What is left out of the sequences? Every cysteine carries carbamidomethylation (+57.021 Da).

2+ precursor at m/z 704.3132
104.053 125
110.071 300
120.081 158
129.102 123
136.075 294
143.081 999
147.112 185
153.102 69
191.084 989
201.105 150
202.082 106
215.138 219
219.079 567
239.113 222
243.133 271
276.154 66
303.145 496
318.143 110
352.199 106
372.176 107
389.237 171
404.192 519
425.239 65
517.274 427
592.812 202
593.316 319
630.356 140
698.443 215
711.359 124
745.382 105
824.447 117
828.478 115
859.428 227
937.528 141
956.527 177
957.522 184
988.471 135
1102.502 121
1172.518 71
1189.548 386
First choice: SMSNENDIITHF
ID confidence: almost certain, 99%
PTMs: none
Mass error: -1.3 ppm
Bonds covered: 9 of 11
Protein: Mediator of RNA polymerase II transcription subunit 23 (MED23, Q9ULK4)
Interpreted peaks: y2 = 303.145, y3 = 404.192, y4 = 517.274, y5 = 630.356, y6 = 745.382, y7 = 859.428, y8 = 988.471, y9 = 1102.502, y10 = 1189.548, b2 = 219.079, y10-NH3 = 1172.518, a2 = 191.084, internal SN = 202.082, internal IT = 215.138, internal TH = 239.113, internal ITH = 352.199, Imm-M = 104.053, Imm-H = 110.071, Imm-F = 120.081

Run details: The specimen is from Homo sapiens. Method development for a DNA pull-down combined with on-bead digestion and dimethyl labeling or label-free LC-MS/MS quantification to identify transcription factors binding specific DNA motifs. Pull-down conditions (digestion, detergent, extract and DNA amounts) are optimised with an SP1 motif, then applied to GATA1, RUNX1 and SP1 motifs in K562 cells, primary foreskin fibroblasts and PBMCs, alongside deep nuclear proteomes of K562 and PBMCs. Sample conditions: strain: K562; treatment: none (nuclear proteome); extract: nuclear extract, FASP digest; method: label-free, SAX fractionation; fraction: SAX pH 5. Fragmented by HCD.